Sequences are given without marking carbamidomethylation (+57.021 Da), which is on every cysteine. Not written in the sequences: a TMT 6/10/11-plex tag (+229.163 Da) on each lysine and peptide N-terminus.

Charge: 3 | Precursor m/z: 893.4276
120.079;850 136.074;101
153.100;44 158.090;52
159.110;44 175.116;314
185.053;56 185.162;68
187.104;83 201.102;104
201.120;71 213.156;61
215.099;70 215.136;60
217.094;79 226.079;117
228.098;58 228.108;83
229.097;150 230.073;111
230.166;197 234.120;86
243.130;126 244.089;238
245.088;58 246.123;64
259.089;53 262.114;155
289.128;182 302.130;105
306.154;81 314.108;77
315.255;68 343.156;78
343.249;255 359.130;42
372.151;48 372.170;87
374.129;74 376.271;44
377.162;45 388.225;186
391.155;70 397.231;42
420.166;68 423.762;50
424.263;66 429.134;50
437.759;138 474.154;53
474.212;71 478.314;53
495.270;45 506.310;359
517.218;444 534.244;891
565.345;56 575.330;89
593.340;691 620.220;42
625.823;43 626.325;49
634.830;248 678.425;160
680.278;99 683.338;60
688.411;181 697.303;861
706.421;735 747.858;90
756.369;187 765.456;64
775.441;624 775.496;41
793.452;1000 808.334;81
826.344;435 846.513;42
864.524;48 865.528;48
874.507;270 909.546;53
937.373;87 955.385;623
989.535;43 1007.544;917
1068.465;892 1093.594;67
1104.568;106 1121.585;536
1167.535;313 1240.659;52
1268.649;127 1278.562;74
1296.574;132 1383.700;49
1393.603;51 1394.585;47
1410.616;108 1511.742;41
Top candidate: LYSLSVDNFNEVLEEYPMMR - 99%
Formula: C117[13C]4H185N26[15N]O37S2
Calculated monoisotopic mass: 2677.2971 Da
Matched intensity: 86%
Bonds covered: 17 of 19
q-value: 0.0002
Observed mass: 2677.261 Da
Order not fixed by the main ion series: V6-D7, P17-M18
Identified fragments: 175.116: y1, 306.154: y2, 534.244: y4, 697.303: y5, 826.344: y6, 955.385: y7, 1068.465: y8, 1167.535: y9, 1296.574: y10, 1410.616: y11, 343.249: b1, 506.310: b2, 593.340: b3, 706.421: b4, 793.452: b5, 1007.544: b7, 1121.585: b8, 1268.649: b9, 1511.742: b11, 158.090: y1-NH3, 289.128: y2-NH3, 420.166: y3-NH3, 517.218: y4-NH3, 680.278: y5-NH3, 808.334: y6-H2O, 937.373: y7-H2O, 1278.562: y10-H2O, 575.330: b3-H2O, 688.411: b4-H2O, 775.441: b5-H2O, 874.507: b6-H2O, 989.535: b7-H2O, 1104.568: b8-NH3, 315.255: a1, 478.314: a2, 565.345: a3, 678.425: a4, 765.456: a5, 1093.594: a8, 1240.659: a9, 159.110: internal SV-CO, 185.162: internal VL-CO, 187.104: internal SV, 201.102: internal PM-CO, 201.120: internal SL, 213.156: internal VL, 215.099: internal VD, 215.136: internal LE-CO, 226.079: internal NE-H2O, 229.097: internal PM, 230.073: internal DN, 234.120: internal NF-CO, 243.130: internal LE, 244.089: internal NE, 259.089: internal EE, 262.114: internal NF, 302.130: internal SVD, 343.156: internal NEV, 372.170: internal LEE, 391.155: internal FNE, 120.079: F immonium, 136.074: Y immonium, 230.166: tag ion

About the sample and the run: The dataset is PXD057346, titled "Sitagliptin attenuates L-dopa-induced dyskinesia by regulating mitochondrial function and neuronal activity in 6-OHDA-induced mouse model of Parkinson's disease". The sample analysed here came from Mus musculus. Experimental condition: run type: fraction series; material: striatum; mixed conditions: vehicle + L-dopa and sitagliptin + L-dopa; fraction: fraction 05. Peptides were generated by digestion with trypsin. Acquired on Orbitrap Exploris 240 with HCD.